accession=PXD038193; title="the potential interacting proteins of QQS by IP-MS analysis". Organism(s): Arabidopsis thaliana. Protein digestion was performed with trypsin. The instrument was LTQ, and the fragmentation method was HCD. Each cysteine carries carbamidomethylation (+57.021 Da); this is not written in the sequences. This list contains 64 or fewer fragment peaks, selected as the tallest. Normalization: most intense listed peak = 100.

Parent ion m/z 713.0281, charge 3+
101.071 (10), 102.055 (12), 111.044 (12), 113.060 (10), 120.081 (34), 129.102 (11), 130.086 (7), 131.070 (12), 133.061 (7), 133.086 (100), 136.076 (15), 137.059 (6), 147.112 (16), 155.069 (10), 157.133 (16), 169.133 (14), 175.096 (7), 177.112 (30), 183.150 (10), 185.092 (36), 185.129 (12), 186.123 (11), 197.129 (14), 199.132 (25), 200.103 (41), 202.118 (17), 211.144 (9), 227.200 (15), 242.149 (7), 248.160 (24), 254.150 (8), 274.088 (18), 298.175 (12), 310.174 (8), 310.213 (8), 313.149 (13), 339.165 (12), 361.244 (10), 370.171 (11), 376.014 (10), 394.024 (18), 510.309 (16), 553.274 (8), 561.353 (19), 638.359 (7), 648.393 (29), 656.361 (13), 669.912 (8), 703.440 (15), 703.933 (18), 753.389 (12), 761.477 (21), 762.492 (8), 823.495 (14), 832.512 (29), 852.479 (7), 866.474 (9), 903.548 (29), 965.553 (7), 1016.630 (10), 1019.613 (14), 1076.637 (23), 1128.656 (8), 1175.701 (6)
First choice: (+42.01)-AAQGGDSYEEALAALSSLITK (very strong, 99%)
Observed mass: 2136.062 Da; Order not shown by the fragments: A1-A2, G5-A11, S17-L18
Ions assigned: [(147.11, "y1"), (248.16, "y2"), (361.24, "y3"), (561.35, "y5"), (648.39, "y6"), (761.48, "y7"), (832.51, "y8"), (903.55, "y9"), (1016.63, "y10"), (185.09, "b2"), (313.15, "b3"), (370.17, "b4"), (129.10, "y1-H2O"), (130.09, "y1-NH3"), (101.07, "Imm-Q"), (102.06, "Imm-E"), (136.08, "Imm-Y")]